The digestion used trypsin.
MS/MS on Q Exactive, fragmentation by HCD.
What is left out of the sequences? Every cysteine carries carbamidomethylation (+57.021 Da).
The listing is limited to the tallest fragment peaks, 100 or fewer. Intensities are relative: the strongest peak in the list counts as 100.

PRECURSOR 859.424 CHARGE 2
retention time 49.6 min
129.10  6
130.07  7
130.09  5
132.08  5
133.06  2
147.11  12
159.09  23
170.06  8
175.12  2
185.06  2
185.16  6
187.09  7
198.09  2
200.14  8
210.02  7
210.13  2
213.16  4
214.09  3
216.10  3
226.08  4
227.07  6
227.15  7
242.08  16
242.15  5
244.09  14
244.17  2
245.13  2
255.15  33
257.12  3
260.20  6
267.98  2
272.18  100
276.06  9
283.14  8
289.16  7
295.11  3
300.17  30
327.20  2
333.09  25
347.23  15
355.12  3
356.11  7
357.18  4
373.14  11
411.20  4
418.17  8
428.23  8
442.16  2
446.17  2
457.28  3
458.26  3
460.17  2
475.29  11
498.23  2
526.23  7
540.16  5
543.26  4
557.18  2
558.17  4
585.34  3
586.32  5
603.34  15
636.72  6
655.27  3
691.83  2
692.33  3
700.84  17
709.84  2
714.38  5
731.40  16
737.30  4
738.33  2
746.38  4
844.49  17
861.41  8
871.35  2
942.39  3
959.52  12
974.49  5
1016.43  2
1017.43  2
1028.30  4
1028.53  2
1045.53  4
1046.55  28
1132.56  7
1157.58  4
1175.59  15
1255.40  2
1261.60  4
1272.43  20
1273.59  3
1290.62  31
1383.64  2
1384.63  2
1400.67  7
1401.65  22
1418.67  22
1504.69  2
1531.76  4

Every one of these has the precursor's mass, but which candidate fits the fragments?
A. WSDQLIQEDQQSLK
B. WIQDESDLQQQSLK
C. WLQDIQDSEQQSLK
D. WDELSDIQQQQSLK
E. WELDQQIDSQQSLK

Candidate B. Matched b and y ions stand at 6 for A, 17 for B, 13 for C, 7 for D and 7 for E.

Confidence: near certain
Fragment ions: 272.18 -> a2; 1290.62 -> y11; 300.17 -> b2; 1046.55 -> y9; 159.09 -> W immonium; 1418.67 -> y12; 1401.65 -> y12-NH3; 844.49 -> y7; 700.84 -> y12-H2O(2+); 731.40 -> y6; 1175.59 -> y10; 347.23 -> y3; 603.34 -> y5; 244.09 -> int(QD); 147.11 -> y1; 959.52 -> y8; 475.29 -> y4; 373.14 -> int(QDE); 428.23 -> b3; 526.23 -> b4-NH3; 1400.67 -> y12-H2O; 260.20 -> y2; 129.10 -> y1-H2O; 714.38 -> y6-NH3; 130.09 -> y1-NH3; 242.15 -> int(IQ); 586.32 -> y5-NH3; 411.20 -> b3-NH3; 543.26 -> b4; 357.18 -> int(IQD); 1157.58 -> y10-H2O; 1531.76 -> y13; 257.12 -> int(QQ); 355.12 -> int(QDE-H2O); 458.26 -> y4-NH3; 1273.59 -> y11-NH3; 216.10 -> int(QS); 457.28 -> y4-H2O; 655.27 -> b5-NH3; 585.34 -> y5-H2O; 460.17 -> int(QDES); 709.84 -> y12(2+); 1028.53 -> y9-H2O; 198.09 -> int(QS-H2O)